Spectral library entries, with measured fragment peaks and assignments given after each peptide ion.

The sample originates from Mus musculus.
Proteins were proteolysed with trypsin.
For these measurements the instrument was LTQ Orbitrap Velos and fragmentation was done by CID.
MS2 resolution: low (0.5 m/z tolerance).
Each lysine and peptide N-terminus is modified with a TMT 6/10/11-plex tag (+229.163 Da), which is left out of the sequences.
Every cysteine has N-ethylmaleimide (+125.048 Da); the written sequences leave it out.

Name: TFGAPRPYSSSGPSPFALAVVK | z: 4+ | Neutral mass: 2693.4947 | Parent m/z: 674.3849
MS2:
376.3:17 (y1)
377.3:3 (y1 isotope)
430.4:3 (b6^2)
474.3:2
475.3:28 (y2)
476.3:5 (y2 isotope)
477.3:3
491.3:2
560.6:2
573.4:2
574.4:14 (y3)
575.4:4 (y3 isotope)
622.9:3
640.7:2
645.4:5 (y4)
646.6:17
647.7:2
659.0:2
678.4:2
684.3:21
691.4:2
695.9:2
701.9:5
708.0:99
719.5:2 (b12^2)
741.1:100
752.8:2
758.4:2
767.4:2
773.9:49
774.6:16
802.6:2 (b14-18^2)
811.5:2
871.4:3
969.1:7 (b17^2)
970.1:2
1025.8:3 (b18^2)
1061.3:11 (b19^2)
1062.2:2
1111.0:2
Assignment confidence: 0.99

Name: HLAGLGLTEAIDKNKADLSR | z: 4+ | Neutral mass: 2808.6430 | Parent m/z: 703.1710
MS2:
367.2:10 (b1)
375.2:16 (y3)
376.2:9
390.0:13 (b6^2)
464.1:68
487.8:8 (b8-18^2)
563.9:14 (y11^3)
608.4:13 (b4)
640.6:22 (y13^3)
657.0:15
678.3:12 (y14^3)
680.9:10
681.8:14
691.8:8
694.6:9
695.6:11 (y8^2)
697.5:8 (y15^3)
750.7:9 (b15^3)
753.4:16
777.5:8 (y18^3)
778.4:16 (b6)
779.5:10 (b6 isotope)
806.9:7
809.6:14 (y10^2)
812.7:100 (b17^3)
815.4:25 (y19^3)
845.2:18 (y11^2)
860.9:10
873.2:13
879.6:31 (b19^3)
884.8:46
885.8:49
886.7:8
909.7:13 (y12^2)
910.6:9
960.3:28 (y13^2)
977.4:7
1045.3:17 (y15^2)
1420.8:8 (b12)
1421.7:8 (b12 isotope)
Assignment confidence: 0.99

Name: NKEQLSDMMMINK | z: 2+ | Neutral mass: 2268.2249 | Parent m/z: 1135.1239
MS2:
376.2:10 (y1)
490.4:18 (y2)
603.5:13 (y3)
637.4:15 (b7^2)
701.5:11 (b2)
734.5:21 (y4)
768.5:18 (b9^2)
830.4:27 (b3)
833.9:14 (b10^2)
958.6:22 (b4)
963.6:16 (y12^2)
996.4:90 (y6)
997.4:24 (y6 isotope)
998.6:15
1047.8:10
1049.0:13
1056.2:35
1057.3:39
1058.2:28
1059.0:11
1071.6:25 (b5)
1102.9:22
1103.8:12
1112.4:18
1113.2:12
1126.3:37 (precursor-18^2)
1127.2:13
1158.6:11 (b6)
1198.5:27 (y8)
1273.6:100 (b7)
1274.6:28 (b7 isotope)
1275.6:13
1311.6:15 (y9)
1404.7:14 (b8)
1439.7:14 (y10)
1535.6:25 (b9)
1666.7:22 (b10)
1779.8:29 (b11)
1893.8:17 (b12)
1894.8:13 (b12 isotope)
Assignment confidence: 0.99

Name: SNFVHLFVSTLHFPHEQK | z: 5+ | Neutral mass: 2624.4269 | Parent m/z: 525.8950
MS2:
376.3:30 (y1)
384.7:51
385.8:34
394.0:14
407.9:52 (b5^2)
434.4:33
464.4:34 (b6^2)
485.2:11 (y10^3)
488.2:58
504.4:18 (y2)
507.7:33
508.4:14
517.4:15
518.9:92
538.1:50 (b7^2 or b12^3)
563.5:16
567.2:39 (y12^3)
568.1:13
572.0:30
576.5:82 (y7^2)
578.3:34 (b3)
587.4:59 (b8^2 or b13^3)
604.9:45 (y13^3)
622.1:25 (b9-18^2)
628.4:16
633.1:22 (y8^2 or y3)
650.6:100 (y14^3)
656.0:22
663.4:36
664.0:29
665.3:60 (b15^3)
672.5:38
677.4:43 (b4)
678.3:12 (b4 isotope)
710.3:19
711.1:23
727.1:26 (y10^2)
729.1:21 (b11-18^2)
867.4:17 (y5)
880.1:13 (b13^2)
Assignment confidence: 0.99